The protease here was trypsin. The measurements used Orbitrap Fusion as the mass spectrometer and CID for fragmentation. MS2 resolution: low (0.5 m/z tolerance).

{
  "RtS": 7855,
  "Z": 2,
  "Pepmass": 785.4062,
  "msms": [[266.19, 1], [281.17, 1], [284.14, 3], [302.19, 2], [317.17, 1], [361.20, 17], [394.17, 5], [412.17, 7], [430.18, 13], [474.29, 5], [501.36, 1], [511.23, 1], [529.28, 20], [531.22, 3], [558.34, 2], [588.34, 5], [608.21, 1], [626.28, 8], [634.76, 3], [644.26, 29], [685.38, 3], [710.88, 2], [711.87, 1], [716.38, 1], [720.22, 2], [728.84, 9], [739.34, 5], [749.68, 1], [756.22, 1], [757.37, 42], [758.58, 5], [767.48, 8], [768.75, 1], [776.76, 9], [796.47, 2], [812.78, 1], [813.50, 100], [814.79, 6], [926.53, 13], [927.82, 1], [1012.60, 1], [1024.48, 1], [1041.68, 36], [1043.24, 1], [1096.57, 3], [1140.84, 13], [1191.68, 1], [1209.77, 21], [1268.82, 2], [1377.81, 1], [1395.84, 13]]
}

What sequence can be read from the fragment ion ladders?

The neutral mass of the precursor (m/z 785.4062, 2+) is 1568.798 Da.

The y ladder begins at 19.018 (water plus a proton) and is read from the C-terminus:
y2 361.20: +342.18 = perhaps R + W (order unknown)
y3 474.29: +113.09 = L/I
y4 588.34: +114.05 = N
y5 716.38: +128.04 = Q
y6 813.50: +97.12 = P
y7 926.53: +113.03 = L/I
y8 1041.68: +115.15 = D
The whole peptide (MH+) lies 528.13 above the last y ion, matching an unread stretch

In the b series, reading runs from the N-terminus and begins at a proton (1.007):
b 302.19: +301.18 = perhaps D + W (order unknown)
b 430.18: +127.99 = Q
b 529.28: +99.10 = V
b 644.26: +114.98 = D
b 757.37: +113.11 = L/I
b 1096.57: +339.20 = an unread stretch
b 1209.77: +113.20 = L/I
b 1395.84: +186.07 = W
Going from the last b ion to the whole peptide (MH+ minus water): 155.95 = R

These steps get as far as [gap 301.18]QVDLPQNLWR, leaving the gaps open. Read L as L or I.

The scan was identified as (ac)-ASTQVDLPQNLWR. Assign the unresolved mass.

(ac)-AST accounts for the 301.18 gap (calc. 301.127).
The peptide's calculated mass is 1568.795 Da.

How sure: very strong, 99%
Fragment assignments: 284.14 b3-H2O, 302.19 b3, 361.20 y2, 412.17 b4-H2O, 430.18 b4, 474.29 y3, 511.23 b5-H2O, 529.28 b5, 588.34 y4, 626.28 b6-H2O, 634.76 y10++, 644.26 b6, 685.38 y11++, 716.38 y5, 728.84 y12++, 739.34 b7-H2O, 757.37 b7, 796.47 y6-NH3, 813.50 y6, 926.53 y7, 1041.68 y8, 1096.57 b10, 1209.77 b11, 1395.84 b12